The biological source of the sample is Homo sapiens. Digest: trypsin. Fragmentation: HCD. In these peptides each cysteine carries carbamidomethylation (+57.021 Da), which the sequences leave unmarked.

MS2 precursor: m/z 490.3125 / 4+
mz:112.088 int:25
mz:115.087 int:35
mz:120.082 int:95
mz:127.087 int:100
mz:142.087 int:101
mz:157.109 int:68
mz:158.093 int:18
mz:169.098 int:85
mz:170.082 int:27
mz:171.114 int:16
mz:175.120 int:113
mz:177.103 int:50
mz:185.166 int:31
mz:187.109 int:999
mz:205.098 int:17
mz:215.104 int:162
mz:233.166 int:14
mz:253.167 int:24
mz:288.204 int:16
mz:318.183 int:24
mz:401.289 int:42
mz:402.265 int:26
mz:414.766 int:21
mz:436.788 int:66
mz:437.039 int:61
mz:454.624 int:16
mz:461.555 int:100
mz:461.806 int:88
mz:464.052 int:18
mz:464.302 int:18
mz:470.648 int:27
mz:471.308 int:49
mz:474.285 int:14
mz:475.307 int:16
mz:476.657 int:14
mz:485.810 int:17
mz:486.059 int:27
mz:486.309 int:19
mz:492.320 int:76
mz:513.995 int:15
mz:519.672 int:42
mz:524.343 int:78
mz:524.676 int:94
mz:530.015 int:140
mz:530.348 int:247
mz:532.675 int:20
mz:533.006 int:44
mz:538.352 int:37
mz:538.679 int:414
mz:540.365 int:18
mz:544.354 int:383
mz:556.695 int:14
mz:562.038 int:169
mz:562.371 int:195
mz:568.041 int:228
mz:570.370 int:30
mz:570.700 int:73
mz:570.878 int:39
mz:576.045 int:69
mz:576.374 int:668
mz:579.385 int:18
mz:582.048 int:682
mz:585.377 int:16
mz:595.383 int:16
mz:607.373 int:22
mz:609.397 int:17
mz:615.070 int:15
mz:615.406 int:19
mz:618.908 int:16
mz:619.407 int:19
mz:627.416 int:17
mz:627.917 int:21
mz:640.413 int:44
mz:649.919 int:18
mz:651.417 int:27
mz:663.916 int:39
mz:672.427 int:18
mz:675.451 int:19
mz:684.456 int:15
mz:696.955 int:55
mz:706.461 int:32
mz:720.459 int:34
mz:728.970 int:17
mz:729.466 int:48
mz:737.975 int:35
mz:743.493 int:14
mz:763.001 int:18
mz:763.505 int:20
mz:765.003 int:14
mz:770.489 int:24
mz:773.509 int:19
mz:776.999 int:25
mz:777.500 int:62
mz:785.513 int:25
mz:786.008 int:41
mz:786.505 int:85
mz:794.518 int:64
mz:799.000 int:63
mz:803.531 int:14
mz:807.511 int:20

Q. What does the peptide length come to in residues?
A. Peptide length = 16 residues.

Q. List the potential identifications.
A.
#1 DVLGFLRVVRFVRILR	99%

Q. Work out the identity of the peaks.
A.
112.09,immonium R-NH3
120.08,immonium F
157.11,y1-H2O
158.09,y1-NH3
175.12,y1
187.11,a2
215.10,b2
288.20,y2
318.18,internal LGF
401.29,y3
402.27,y6(2+)
436.79,y14(4+)
437.04,y14(4+) isotope
461.56,y15(4+)
461.81,y15(4+) isotope
474.29,internal GFLR
485.81,parent-H2O(4+)
486.06,parent-NH3(4+)
486.31,parent-NH3(4+) isotope
540.37,y4-NH3
544.35,y13(3+)
570.88,y9-NH3(2+)
579.39,y9(2+)
582.05,y14(3+)
595.38,b15(3+)
615.07,y15(3+)
615.41,y15(3+) isotope
786.51,y6-NH3
803.53,y6
807.51,y13-NH3(2+)